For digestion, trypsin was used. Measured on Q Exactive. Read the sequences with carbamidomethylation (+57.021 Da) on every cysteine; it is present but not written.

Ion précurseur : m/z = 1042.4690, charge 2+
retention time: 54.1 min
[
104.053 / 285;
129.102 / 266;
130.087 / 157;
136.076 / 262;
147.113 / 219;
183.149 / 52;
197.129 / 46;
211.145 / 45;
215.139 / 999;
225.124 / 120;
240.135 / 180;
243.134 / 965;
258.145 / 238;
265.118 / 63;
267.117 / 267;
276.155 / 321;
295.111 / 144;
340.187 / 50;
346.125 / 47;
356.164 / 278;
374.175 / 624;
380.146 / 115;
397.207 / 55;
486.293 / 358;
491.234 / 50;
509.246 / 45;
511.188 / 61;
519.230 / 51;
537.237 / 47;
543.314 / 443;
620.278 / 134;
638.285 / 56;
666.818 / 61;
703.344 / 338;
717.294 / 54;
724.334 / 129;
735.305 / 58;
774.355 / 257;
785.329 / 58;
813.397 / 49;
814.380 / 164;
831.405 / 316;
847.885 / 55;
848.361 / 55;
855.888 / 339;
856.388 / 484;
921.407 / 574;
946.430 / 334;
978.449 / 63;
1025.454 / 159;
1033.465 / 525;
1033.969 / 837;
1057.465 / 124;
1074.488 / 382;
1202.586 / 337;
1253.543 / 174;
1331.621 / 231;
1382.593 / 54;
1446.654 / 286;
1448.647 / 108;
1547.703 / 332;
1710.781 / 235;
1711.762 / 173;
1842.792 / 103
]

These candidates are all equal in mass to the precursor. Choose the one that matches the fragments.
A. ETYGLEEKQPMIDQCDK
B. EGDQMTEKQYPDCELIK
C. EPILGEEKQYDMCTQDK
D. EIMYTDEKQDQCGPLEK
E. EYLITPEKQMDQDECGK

Answer: D (EIMYTDEKQDQCGPLEK).

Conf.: 99%
Annotated peaks: 215.139 -> a2 | 243.134 -> b2 | 1033.969 -> prec-H2O++ isotope | 374.175 -> b3 | 921.407 -> y15++ | 1033.465 -> prec-H2O++ | 856.388 -> y14++ isotope | 543.314 -> y5 | 1074.488 -> y9 | 486.293 -> y4 | 855.888 -> y14++ | 703.344 -> y6 | 1202.586 -> y10 | 946.430 -> y8 | 1547.703 -> y13 | 276.155 -> y2 | 831.405 -> y7 | 1446.654 -> y12 | 104.053 -> immonium M | 356.164 -> b3-H2O | 267.117 -> MY-CO internal | 129.102 -> y1-H2O | 136.076 -> immonium Y | 774.355 -> y13++ | 258.145 -> y2-H2O | 1331.621 -> y11 | 147.113 -> y1 | 1253.543 -> b10 | 814.380 -> y7-NH3 | 130.087 -> y1-NH3 | 295.111 -> MY internal | 620.278 -> b5-H2O | 1057.465 -> y9-NH3 | 225.124 -> b2-H2O | 380.146 -> YTD internal | 265.118 -> YT internal | 511.188 -> MYTD internal | 735.305 -> b6-H2O | 638.285 -> b5 | 848.361 -> b14++ | 397.207 -> GPLE internal | 183.149 -> PL-CO internal | 519.230 -> b4-H2O | 340.187 -> PLE internal | 813.397 -> y7-H2O | 346.125 -> TDE internal | 537.237 -> b4 | 509.246 -> a4 | 211.145 -> PL internal